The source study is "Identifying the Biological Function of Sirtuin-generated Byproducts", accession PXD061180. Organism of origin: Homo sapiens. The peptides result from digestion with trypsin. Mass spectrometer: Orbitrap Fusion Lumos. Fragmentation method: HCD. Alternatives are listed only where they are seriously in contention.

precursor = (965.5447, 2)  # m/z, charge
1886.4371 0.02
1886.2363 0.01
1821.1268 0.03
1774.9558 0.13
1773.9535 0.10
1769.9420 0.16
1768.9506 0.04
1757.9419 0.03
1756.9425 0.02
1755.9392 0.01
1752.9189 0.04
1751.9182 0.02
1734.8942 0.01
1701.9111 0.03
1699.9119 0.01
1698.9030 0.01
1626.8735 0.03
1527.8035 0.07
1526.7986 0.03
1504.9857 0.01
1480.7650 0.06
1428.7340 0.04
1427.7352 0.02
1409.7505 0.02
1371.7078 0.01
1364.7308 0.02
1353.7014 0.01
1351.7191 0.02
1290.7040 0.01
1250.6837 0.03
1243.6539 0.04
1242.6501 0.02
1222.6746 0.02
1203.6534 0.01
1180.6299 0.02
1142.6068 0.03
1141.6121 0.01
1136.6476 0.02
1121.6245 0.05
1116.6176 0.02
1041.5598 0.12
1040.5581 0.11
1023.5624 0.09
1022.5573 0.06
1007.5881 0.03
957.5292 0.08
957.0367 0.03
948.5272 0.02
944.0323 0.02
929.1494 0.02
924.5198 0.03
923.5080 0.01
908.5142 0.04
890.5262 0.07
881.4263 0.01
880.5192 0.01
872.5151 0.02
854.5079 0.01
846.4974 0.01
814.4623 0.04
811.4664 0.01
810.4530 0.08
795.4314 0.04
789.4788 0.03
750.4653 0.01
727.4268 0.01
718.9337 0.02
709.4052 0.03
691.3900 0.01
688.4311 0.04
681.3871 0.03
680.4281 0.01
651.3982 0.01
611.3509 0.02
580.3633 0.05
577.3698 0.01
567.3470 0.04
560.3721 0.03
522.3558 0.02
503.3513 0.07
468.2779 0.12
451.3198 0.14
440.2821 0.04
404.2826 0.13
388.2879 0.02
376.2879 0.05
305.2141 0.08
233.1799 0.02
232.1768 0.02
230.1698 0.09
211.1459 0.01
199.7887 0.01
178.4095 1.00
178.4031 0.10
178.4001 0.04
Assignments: [(305.2141, "cleaved tag"), (376.2879, "a1"), (404.2826, "b1"), (451.3198, "y1"), (503.3513, "b2"), (560.3721, "b3"), (580.3633, "y2"), (688.4311, "b4"), (727.4268, "y3"), (789.4788, "b5"), (814.4623, "y4"), (872.5151, "b6-H2O"), (890.5262, "b6"), (957.0367, "precursor-NH3 2+"), (1040.5581, "y6"), (1041.5598, "y6 iso1"), (1116.6176, "b8"), (1141.6121, "y7"), (1203.6534, "b9"), (1242.6501, "y8"), (1427.7352, "y10"), (1526.7986, "y11")]
Matches:
1. [+304.2071]-VVGQTTPESFEK[+304.2071] 99%
Modified residues: a TMTpro tag on the N-terminus and a TMTpro tag on K12
Elemental formula: C74[13C]14H142N16[15N]4O27
Theoretical neutral mass: 1929.0704 Da
Precursor mass error: +2.3 ppm
Intensity explained: 25%
Cleavages seen: 10 of 11
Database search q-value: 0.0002
Species: Homo sapiens
Observed mass: 1929.075 Da
Order not fixed by the main ion series: P7-E8